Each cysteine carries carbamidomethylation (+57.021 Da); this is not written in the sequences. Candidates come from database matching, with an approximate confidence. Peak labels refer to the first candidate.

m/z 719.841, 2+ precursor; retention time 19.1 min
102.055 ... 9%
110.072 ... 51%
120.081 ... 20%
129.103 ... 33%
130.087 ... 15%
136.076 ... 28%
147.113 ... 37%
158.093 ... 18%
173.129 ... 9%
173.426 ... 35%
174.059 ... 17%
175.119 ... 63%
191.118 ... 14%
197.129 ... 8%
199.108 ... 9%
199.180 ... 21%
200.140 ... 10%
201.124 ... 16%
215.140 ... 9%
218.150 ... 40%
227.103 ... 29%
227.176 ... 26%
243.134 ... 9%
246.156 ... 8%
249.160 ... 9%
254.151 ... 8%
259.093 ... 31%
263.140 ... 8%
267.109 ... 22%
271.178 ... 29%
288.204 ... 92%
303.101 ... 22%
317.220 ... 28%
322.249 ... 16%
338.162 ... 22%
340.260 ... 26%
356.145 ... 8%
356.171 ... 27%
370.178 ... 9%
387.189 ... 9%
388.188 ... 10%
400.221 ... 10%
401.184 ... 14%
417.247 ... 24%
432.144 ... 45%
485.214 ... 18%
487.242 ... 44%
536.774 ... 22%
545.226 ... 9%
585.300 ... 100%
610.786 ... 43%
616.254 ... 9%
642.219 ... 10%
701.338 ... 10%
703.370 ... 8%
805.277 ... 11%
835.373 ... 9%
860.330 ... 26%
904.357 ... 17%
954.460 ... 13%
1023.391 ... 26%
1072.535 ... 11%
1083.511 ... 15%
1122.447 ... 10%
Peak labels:
* 147.11 = y1
* 218.15 = y2
* 317.22 = y3
* 954.46 = y8
* 1083.51 = y9
* 610.79 = y10^2
* 356.17 = b3
* 485.21 = b4
* 616.25 = b5
* 860.33 = b7
* 1023.39 = b8
* 1122.45 = b9
* 129.10 = y1-H2O
* 130.09 = y1-NH3
* 200.14 = y2-H2O
* 201.12 = y2-NH3
* 338.16 = b3-H2O
* 191.12 = a2
* 102.06 = E immonium
* 110.07 = H immonium
* 120.08 = F immonium
* 136.08 = Y immonium
Ranked matches:
#1 AFHEMEDYVVAK (99%)
Molecular formula: C65H95N15O20S; Cleavages seen: 9 of 11; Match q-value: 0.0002; Order taken from the database: A1-F2, E6-D7

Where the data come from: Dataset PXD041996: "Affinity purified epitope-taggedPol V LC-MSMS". The sample was prepared from Arabidopsis thaliana. The sample: strain: T87 cell line; material: cultured cells; genotype: stably expressing 3xFLAG-10xHis-NRPE1 and GFP; extract: anti-FLAG affinity purified Pol V complex; medium: JPL3 medium. Protein digestion was performed with trypsin. Instrument: Q Exactive; fragmentation: HCD.